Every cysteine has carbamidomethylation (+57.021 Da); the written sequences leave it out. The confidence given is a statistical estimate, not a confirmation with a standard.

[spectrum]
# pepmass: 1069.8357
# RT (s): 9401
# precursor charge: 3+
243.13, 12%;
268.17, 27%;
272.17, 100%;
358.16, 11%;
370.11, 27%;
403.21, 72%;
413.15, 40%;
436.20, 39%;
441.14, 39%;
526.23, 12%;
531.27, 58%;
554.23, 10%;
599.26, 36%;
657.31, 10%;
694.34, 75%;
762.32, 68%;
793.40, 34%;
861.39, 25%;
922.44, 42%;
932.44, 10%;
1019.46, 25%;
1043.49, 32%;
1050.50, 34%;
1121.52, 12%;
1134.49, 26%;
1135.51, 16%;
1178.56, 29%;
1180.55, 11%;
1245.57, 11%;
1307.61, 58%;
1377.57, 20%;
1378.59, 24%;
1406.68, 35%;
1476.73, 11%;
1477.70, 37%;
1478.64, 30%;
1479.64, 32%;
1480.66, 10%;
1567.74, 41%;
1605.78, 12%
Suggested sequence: VAEDLESEGLMAEEVQAVQ[Deamidated]QQEVYGAMPR, 98%
PTMs: deamidation on Q19 | Chemical formula: C135H215N35O51S2 | Theoretical neutral mass: 3206.4748 Da | Precursor mass error: +3.3 ppm | Explained intensity: 53% | Bonds covered: 15 of 28 | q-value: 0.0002 | Observed mass: 3206.485 Da
Ions assigned:
243.13,int(LE)
272.17,y2
358.16,int(EDL)
403.21,y3
531.27,y5
657.31,b6
694.34,y6
793.40,y7
922.44,y8
1043.49,b10
1050.50,y9
1178.56,y10
1245.57,b12
1307.61,y11
1406.68,y12
1477.70,y13
1605.78,y14

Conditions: Species of origin: Mus musculus. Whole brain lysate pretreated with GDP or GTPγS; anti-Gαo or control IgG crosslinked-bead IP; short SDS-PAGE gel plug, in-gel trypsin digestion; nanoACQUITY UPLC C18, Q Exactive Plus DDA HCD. Sample details: material: whole brain lysate immunoprecipitate; treatment: anti-Gαo IP, GDP; dose: 100 µM nucleotide; extract: gel plug in-gel tryptic digest. Proteolytic enzyme: trypsin. Setup: Q Exactive Plus, HCD.